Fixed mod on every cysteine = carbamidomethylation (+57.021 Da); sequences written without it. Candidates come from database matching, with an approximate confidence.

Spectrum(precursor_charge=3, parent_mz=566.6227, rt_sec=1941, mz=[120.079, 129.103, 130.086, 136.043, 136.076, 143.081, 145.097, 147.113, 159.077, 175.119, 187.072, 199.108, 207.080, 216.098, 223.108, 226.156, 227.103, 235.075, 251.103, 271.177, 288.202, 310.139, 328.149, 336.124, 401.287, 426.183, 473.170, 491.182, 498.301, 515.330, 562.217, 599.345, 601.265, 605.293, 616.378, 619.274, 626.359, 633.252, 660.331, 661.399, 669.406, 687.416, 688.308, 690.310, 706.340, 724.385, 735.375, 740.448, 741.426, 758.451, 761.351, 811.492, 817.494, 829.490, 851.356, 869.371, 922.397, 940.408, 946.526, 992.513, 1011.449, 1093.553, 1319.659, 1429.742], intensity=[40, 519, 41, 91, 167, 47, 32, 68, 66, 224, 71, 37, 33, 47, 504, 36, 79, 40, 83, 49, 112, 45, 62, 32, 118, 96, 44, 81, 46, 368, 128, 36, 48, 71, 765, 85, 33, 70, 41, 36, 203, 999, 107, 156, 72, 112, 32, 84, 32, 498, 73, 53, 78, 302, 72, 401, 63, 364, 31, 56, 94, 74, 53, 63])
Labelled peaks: y1 +R = 175.119, y2 +L = 288.202, y3 +I = 401.287, y4 +N = 515.330, y5 +T = 616.378, y6 +A = 687.416, y7 +A = 758.451, y8 +A = 829.490, y9 +M(diox) = 992.513, y12 +PET = 1319.659, y12(2+) = 660.331, y13(2+) +K = 724.385, b2 +SY = 251.103, b5 +KPE = 605.293, b6 +T = 706.340, b7 +M(diox) = 869.371, b8 +A = 940.408, b9 +A = 1011.449, y2-NH3 = 271.177, y4-NH3 = 498.301, y5-NH3 = 599.345, y6-H2O = 669.406, y7-H2O = 740.448, y7-NH3 = 741.426, y13-H2O = 1429.742, b7-H2O = 851.356, b7-H2O(2+) = 426.183, b8-H2O = 922.397, a2 = 223.108, int. AA = 143.081, int. PE-CO = 199.108, int. M(diox)A-CO = 207.080, int. TN = 216.098, int. KP = 226.156, int. PE = 227.103, int. M(diox)A = 235.075, int. PET-H2O = 310.139, int. PET = 328.149, int. TM(diox)A = 336.124, int. PETM(diox) = 491.182, int. PETM(diox)A = 562.217, int. PETM(diox)AA = 633.252, imm(Y) = 136.076
ID: SYKPETM(diox)AAATNILR - 0.90
Chemical formula: C72H120N20O25S; Monoisotopic mass: 1696.8454 Da; Explained intensity: 79%; Taxon: Sordaria macrospora; Precursor neutral mass: 1696.846 Da

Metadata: Taxonomy: Sordaria macrospora. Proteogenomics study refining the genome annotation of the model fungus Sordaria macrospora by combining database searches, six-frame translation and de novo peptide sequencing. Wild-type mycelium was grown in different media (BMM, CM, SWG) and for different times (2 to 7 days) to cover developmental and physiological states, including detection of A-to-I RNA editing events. Sample conditions: strain: R19027 (wild type); genotype: wild type; genome: PRJNA391581; material: mycelium; time: 7 days; medium: BMM liquid medium; method: trypsin digestion, pH 8. Cleavage enzyme: trypsin.